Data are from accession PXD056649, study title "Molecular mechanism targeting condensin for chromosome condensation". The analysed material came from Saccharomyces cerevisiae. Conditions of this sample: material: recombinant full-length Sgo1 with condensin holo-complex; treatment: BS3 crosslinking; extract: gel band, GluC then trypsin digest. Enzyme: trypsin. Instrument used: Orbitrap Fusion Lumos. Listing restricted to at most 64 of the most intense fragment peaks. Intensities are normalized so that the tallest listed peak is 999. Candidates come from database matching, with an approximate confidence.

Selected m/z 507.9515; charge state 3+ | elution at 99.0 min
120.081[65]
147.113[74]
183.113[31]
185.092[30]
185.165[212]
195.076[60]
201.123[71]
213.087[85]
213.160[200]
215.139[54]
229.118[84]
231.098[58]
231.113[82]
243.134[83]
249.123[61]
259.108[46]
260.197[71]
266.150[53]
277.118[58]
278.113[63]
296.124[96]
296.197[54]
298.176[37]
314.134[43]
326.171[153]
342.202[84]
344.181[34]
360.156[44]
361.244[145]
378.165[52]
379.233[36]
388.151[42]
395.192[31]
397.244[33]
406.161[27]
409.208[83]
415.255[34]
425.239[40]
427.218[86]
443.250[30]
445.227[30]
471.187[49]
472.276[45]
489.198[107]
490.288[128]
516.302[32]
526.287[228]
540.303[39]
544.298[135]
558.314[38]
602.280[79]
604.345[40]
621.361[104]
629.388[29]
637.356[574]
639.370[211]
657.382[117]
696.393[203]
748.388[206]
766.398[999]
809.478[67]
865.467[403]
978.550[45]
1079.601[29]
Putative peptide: VLETTLVEFETIK
Certainty: 0.99
Formula: C70H116N14O23 | Monoisotopic mass: 1520.8338 Da | Precursor error: -0.7 ppm | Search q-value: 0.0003 | Protein: Condensin complex subunit 2 (BRN1, P38170) | Residues: 162-174 | Species: Saccharomyces cerevisiae | Neutral mass: 1520.833 Da | Stretches of unproven order: V1-L2
Fragment annotation:
120.081[65] = imm. F
147.113[74] = y1
183.113[31] = unknown
185.092[30] = unknown
185.165[212] = a2
195.076[60] = unknown
201.123[71] = internal-VE-CO
213.087[85] = internal-ET-H2O
213.160[200] = b2
215.139[54] = internal-TL
229.118[84] = internal-VE
231.098[58] = internal-ET
231.113[82] = unknown
243.134[83] = internal-LE
249.123[61] = internal-EF-CO
259.108[46] = internal-EF-H2O
260.197[71] = y2
266.150[53] = unknown
277.118[58] = internal-EF
278.113[63] = unknown
296.124[96] = unknown
296.197[54] = unknown
298.176[37] = unknown
314.134[43] = unknown
326.171[153] = internal-LET-H2O
342.202[84] = b3
344.181[34] = internal-LET
360.156[44] = internal-FET-H2O
361.244[145] = y3
378.165[52] = internal-FET
379.233[36] = unknown
388.151[42] = internal-EFE-H2O
395.192[31] = unknown
397.244[33] = unknown
406.161[27] = internal-EFE
409.208[83] = unknown
415.255[34] = a4
425.239[40] = b4-H2O
427.218[86] = unknown
443.250[30] = b4
445.227[30] = internal-LETT
471.187[49] = unknown
472.276[45] = y4-H2O
489.198[107] = unknown
490.288[128] = y4
516.302[32] = a5
526.287[228] = b5-H2O
540.303[39] = y9++
544.298[135] = b5
558.314[38] = unknown
602.280[79] = unknown
604.345[40] = unknown
621.361[104] = unknown
629.388[29] = a6
637.356[574] = y5
639.370[211] = b6-H2O
657.382[117] = b6
696.393[203] = unknown
748.388[206] = y6-H2O
766.398[999] = y6
809.478[67] = unknown
865.467[403] = y7
978.550[45] = y8
1079.601[29] = y9